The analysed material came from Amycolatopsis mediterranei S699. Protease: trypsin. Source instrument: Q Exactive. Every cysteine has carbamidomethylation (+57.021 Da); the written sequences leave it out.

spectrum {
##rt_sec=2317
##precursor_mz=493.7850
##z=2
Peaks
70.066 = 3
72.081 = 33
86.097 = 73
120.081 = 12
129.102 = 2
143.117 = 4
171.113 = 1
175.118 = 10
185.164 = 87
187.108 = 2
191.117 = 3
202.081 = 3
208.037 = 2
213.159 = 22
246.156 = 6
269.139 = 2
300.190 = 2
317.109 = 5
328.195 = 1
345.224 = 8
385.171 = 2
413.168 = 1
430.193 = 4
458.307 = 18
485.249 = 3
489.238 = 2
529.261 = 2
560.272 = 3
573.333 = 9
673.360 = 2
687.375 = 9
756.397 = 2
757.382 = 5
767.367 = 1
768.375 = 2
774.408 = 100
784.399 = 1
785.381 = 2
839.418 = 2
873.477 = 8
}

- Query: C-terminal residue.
  Arginine, symbol R.

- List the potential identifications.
  LVSNDLVAR
Estimated probability: 0.99

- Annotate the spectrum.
  * 72.081 = Imm-V
* 86.097 = Imm-L/I
* 143.117 = internal VA-CO
* 171.113 = internal VA
* 175.118 = y1+
* 185.164 = a2+
* 187.108 = internal VS
* 202.081 = internal SN
* 213.159 = b2+
* 246.156 = y2+
* 300.190 = b3+
* 317.109 = internal SND
* 328.195 = y3-NH3+
* 345.224 = y3+
* 430.193 = internal SNDL
* 458.307 = y4+
* 529.261 = b5+
* 573.333 = y5+
* 687.375 = y6+
* 756.397 = y7-H2O+
* 757.382 = y7-NH3+
* 774.408 = y7+
* 873.477 = y8+

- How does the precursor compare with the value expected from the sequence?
  Calculated m/z: 493.7851; error: -0.2 ppm.

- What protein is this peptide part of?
  Alanine dehydrogenase (RAM_40805, A0A9R0P5D0), residues 249 to 257.